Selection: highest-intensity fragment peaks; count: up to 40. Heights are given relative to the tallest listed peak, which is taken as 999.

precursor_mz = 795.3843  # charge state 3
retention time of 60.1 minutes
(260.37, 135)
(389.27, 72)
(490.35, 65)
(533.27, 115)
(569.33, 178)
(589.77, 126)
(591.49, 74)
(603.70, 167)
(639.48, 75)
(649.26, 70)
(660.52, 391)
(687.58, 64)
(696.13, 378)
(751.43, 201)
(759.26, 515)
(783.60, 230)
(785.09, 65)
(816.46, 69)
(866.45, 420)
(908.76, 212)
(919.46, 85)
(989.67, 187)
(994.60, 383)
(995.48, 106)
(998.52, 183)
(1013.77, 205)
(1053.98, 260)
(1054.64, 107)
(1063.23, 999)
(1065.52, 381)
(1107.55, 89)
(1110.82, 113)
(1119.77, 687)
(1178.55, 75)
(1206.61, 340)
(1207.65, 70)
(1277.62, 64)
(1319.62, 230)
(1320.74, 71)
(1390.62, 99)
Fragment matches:
* 260.37 = y2 +LK
* 389.27 = y3 +E
* 490.35 = y4 +T
* 591.49 = y5 +T
* 751.43 = y6 +C[Carbamidomethyl]
* 866.45 = y7 +D
* 994.60 = y8 +Q
* 1065.52 = y9 +A
* 533.27 = y9++
* 1178.55 = y10 +L
* 589.77 = y10++
* 1277.62 = y11 +V
* 785.09 = y13++ +YQ
* 908.76 = y15++ +SC[Carbamidomethyl]
* 1013.77 = y17++ +PL
* 569.33 = b5
* 816.46 = b7 +SC[Carbamidomethyl]
* 1107.55 = b9 +YQ
* 1206.61 = b10 +V
* 603.70 = b10++
* 1319.62 = b11 +L
* 660.52 = b11++
* 1390.62 = b12 +A
* 696.13 = b12++
* 998.52 = b17++
* 1063.23 = b18++ +E
* 1119.77 = b19++ +L
* 989.67 = b17-H2O++
* 1053.98 = b18-H2O++
* 1110.82 = b19-H2O++
* 995.48 = y8 isotope
* 1207.65 = b10 isotope
* 1320.74 = b11 isotope
What it could be:
1. INMPLSC[Carbamidomethyl]YQVLAQDC[Carbamidomethyl]TTELK, confident
Modified residues: carbamidomethylation on C7 and carbamidomethylation on C15 | Molecular formula: C101H166N26O34S3 | Precursor error: +3.7 ppm | Explained intensity: 86% | Cleavages seen: 14 of 19 | Neutral mass: 2383.131 Da | Residues the ladder does not order: I1-M3, P4-L5, S6-C7, Y8-Q9

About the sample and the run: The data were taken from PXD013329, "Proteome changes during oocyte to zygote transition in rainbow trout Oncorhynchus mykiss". The sample is from Oncorhynchus mykiss. Recorded for this sample: material: egg; extract: 1% SDS lysate, in-gel trypsin digest. Proteins were digested with trypsin. The instrument in this experiment was LTQ Orbitrap Elite; ions were fragmented by CID. MS2 resolution: low (0.5 m/z tolerance).